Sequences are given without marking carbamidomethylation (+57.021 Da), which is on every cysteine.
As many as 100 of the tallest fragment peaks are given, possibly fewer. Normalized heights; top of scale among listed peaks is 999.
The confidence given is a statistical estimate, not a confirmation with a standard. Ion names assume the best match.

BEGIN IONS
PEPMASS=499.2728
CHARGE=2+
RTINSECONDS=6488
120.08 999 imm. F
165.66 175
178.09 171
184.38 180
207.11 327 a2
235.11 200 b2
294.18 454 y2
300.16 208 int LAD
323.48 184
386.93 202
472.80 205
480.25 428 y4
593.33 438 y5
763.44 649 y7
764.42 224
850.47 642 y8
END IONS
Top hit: FSGILADFK
P(correct): 0.99
Chemical formula: C48H72N10O13; Monoisotopic mass: 996.5280 Da; Share of listed intensity explained: 76%; Measured neutral mass: 996.531 Da

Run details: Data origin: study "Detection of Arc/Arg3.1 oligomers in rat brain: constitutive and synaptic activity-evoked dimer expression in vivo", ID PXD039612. The biological material was derived from Rattus norvegicus. DSG-crosslinked tissue lysates immunoprecipitated (anti-Arc antibody or nanobody), SDS-PAGE, Coomassie-stained bands excised, in-gel trypsin digest; nanoLC C18 with Exploris 480, FAIMS (CV -45/-65 V), DDA. Protein digestion was performed with trypsin. Data were collected with HCD fragmentation on Orbitrap Exploris 480.